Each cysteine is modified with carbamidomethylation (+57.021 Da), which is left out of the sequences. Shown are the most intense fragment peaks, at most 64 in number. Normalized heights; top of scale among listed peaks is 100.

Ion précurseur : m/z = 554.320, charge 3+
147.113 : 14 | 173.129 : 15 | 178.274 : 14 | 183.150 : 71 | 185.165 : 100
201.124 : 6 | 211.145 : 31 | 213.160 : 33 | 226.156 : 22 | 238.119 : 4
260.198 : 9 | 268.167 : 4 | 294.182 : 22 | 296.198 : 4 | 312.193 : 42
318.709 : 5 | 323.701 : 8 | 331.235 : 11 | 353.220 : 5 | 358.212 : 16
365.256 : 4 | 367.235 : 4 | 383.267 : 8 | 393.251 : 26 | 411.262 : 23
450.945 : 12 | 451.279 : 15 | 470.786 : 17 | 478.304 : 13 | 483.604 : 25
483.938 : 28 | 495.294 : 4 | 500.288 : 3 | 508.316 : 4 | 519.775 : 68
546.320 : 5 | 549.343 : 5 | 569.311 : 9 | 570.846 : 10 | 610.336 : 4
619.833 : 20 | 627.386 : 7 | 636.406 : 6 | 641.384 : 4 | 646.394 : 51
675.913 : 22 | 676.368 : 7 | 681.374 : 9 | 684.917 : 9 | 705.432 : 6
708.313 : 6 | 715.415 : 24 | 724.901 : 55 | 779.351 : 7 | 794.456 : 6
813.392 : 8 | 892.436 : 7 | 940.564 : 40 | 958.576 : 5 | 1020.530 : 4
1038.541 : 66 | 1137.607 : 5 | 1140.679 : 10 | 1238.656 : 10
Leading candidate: VLPITVPKS[Phospho]PAFALK, 99%
Modifications: phosphorylation on S9
Observed mass: 1659.938 Da
Interpreted peaks: y1 = 147.11, TV-CO internal = 173.13, LP-CO internal = 183.15, a2 = 185.17, TV internal = 201.12, LP internal = 211.15, b2 = 213.16, PK internal = 226.16, y2 = 260.20, PIT-H2O internal = 294.18, PIT internal = 312.19, y6²⁺ = 323.70, y3 = 331.24, y7-H3PO4²⁺ = 358.21, PITV internal = 411.26, y9-H3PO4²⁺ = 470.79, y4 = 478.30, y13³⁺ = 483.60, y13³⁺ M+1 = 483.94, PAFAL internal = 500.29, PITVP internal = 508.32, y9²⁺ = 519.78, y5 = 549.34, y10²⁺ = 569.31, y11-H3PO4²⁺ = 570.85, y11²⁺ = 619.83, y12-H3PO4²⁺ = 627.39, PITVPK internal = 636.41, y6 = 646.39, y13-H3PO4²⁺ = 675.91, y12²⁺ = 676.37, PKS[Phospho]PAF internal = 708.31, y7-H3PO4 = 715.42, y13²⁺ = 724.90, y7 = 813.39, y9-H3PO4 = 940.56, y9-H2O = 1020.53, y9 = 1038.54, y10 = 1137.61, y11-H3PO4 = 1140.68, y11 = 1238.66

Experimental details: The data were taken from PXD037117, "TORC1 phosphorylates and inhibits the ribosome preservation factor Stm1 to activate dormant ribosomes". The study's record names Saccharomyces cerevisiae and Homo sapiens. Conditions of this sample: extract: phosphopeptides (Fe(III)-IMAC enrichment). The mass spectrometer was Orbitrap Fusion Lumos.